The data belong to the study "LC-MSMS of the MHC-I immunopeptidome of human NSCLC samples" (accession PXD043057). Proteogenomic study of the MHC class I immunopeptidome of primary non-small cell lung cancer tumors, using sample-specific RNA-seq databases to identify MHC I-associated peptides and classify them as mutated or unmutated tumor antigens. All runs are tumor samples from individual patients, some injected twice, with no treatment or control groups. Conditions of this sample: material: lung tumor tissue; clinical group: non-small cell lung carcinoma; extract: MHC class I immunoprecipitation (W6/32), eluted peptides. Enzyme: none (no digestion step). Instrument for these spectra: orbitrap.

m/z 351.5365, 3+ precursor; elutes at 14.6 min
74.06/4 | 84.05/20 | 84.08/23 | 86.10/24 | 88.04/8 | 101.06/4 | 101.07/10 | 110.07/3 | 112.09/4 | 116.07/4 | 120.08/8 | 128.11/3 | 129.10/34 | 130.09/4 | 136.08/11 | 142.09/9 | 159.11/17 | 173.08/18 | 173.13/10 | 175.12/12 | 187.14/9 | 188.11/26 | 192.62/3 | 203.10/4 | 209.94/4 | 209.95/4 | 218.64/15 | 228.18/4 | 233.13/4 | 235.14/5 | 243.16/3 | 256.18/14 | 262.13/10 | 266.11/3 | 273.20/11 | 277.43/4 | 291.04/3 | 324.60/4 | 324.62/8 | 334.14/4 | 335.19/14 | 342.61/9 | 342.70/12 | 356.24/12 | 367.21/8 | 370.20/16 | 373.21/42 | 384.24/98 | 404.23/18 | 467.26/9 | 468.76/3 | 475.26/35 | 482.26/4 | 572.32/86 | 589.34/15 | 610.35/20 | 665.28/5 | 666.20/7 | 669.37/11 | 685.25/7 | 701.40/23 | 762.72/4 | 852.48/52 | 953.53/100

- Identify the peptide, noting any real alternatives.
  RVQPPAQTR 99%

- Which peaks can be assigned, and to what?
  74.06 = imm. T, 84.05 = imm. Q-NH3, 101.07 = imm. Q, 112.09 = imm. R-NH3, 175.12 = y(1), 192.62 = b(3)++, 228.18 = a(2), 256.18 = b(2), 335.19 = y(6)++, 356.24 = a(3), 367.21 = b(3)-NH3, 384.24 = b(3), 404.23 = y(3), 475.26 = y(4), 572.32 = y(5), 669.37 = y(6)

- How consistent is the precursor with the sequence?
  The calculated value is m/z 351.5368, and the resulting error is -1.0 ppm.